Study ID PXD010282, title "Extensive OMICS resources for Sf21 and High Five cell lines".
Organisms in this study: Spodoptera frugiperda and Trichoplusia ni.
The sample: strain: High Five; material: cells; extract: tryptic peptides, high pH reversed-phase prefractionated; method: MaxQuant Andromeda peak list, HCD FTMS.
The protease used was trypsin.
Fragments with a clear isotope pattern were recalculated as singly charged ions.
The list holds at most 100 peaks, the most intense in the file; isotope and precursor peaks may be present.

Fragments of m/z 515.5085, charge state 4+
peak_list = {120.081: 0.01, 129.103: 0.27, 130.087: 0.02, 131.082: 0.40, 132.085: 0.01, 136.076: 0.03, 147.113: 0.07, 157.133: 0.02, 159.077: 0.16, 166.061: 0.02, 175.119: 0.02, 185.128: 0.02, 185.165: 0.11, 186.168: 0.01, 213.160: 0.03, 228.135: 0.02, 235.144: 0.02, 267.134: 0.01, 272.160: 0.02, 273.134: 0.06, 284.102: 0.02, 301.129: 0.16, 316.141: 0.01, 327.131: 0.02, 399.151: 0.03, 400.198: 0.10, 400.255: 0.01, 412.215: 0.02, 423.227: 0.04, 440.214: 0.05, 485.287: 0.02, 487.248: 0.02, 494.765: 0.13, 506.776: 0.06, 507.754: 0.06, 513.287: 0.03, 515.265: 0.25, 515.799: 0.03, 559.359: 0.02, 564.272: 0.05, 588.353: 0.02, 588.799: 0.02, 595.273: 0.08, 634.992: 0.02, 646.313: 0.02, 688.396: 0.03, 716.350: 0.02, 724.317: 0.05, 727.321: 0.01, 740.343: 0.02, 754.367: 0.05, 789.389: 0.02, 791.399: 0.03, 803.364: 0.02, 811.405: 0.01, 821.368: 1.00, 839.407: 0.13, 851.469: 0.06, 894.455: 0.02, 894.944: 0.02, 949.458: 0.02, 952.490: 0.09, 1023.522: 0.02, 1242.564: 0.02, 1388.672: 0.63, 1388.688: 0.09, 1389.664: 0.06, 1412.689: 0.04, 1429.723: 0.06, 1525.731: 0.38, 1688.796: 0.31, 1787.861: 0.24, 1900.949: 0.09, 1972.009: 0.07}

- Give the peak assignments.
  147.113: y1
423.227: y3
595.273: y5
724.317: y6
821.368: y7
949.458: y8
588.799: y10++
646.313: y11++
1388.672: y12
1525.731: y13
1688.796: y14
1787.861: y15
1900.949: y16
159.077: b2
272.160: b3
129.103: y1-H2O
130.087: y1-NH3
803.364: y7-H2O
754.367: y13-H2O++
131.082: a2
157.133: AI-CO internal
185.128: AI internal
185.165: IV-CO internal
213.160: IV internal
228.135: NL internal
273.134: YH-CO internal
301.129: YH internal
327.131: PDN internal
399.151: PEGD internal
400.198: VYH internal
440.214: PDNL internal
513.287: IVYH internal
120.081: immonium F
136.076: immonium Y
132.085: a2 isotope
186.168: IV-CO internal isotope
1389.664: y12 isotope

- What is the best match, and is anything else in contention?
  #1 SAIVYHPDNLKPEGDFEK | almost certain, 99%

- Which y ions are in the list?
  y1, y3, y5, y6, y7, y8, y10, y11, y12, y13, y14, y15 and y16.

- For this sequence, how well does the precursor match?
  Against the calculated m/z of 515.5087, the error is -0.4 ppm.

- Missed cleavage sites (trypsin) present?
  No missed cleavages.

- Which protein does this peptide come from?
  Titin isoform X1 (LOC113495447, A0A7E5VNR1, Trichoplusia ni), residues 3419 to 3436.